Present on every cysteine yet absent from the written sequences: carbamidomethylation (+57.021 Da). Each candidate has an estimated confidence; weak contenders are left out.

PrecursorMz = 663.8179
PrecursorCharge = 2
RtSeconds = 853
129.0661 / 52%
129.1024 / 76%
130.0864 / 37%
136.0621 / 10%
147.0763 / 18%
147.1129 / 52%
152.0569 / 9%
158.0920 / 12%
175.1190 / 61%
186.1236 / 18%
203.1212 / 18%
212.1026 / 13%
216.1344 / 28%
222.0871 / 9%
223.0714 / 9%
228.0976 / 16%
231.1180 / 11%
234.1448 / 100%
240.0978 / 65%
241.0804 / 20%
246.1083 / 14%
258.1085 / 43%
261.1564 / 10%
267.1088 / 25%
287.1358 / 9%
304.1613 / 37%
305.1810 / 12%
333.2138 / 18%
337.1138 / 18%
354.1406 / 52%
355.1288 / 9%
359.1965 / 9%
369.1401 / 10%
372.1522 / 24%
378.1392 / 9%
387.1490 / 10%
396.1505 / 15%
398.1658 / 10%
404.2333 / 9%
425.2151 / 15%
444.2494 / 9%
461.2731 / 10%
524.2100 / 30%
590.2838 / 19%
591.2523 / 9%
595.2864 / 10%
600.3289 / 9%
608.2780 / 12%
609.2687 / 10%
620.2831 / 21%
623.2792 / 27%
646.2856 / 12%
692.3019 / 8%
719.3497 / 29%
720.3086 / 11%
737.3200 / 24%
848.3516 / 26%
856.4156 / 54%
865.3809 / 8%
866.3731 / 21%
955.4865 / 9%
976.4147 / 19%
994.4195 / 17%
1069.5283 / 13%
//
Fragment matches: [(129.1024, "y1-H2O"), (130.0864, "y1-NH3"), (147.1129, "y1"), (216.1344, "y2-H2O"), (234.1448, "y2"), (240.0978, "b2-H2O"), (241.0804, "b2-NH3"), (258.1085, "b2"), (267.1088, "internal-HE"), (333.2138, "y3"), (354.1406, "b3-H2O"), (355.1288, "b3-NH3"), (369.1401, "internal-EEQ-H2O"), (372.1522, "b3"), (378.1392, "internal-HEE-H2O"), (387.1490, "internal-EEQ"), (396.1505, "internal-HEE"), (444.2494, "y4-NH3"), (461.2731, "y4"), (524.2100, "internal-HEEQ"), (591.2523, "b5-NH3"), (608.2780, "b5"), (719.3497, "y6"), (737.3200, "b6"), (848.3516, "b7-H2O"), (856.4156, "y7"), (866.3731, "b7"), (955.4865, "y8"), (976.4147, "b8-H2O"), (994.4195, "b8"), (1069.5283, "y9")]
Proposed peptide: EQNVHEEQVSK
Assignment confidence: high
Runners-up: -
Chemical formula: C54H87N17O22
Intensity explained: 62%
Bonds covered: 9 of 10
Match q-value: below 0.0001
Species: Proteus mirabilis
Measured neutral mass: 1325.621 Da
Order not fixed by the main ion series: E1-Q2

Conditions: The study covers Candida albicans and Proteus mirabilis HI4320. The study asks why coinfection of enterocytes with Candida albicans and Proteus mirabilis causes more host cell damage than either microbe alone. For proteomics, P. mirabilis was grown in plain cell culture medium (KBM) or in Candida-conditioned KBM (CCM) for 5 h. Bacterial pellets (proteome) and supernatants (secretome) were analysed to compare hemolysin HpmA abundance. Cleaved with trypsin. Tandem mass spectra were obtained on Q Exactive HF.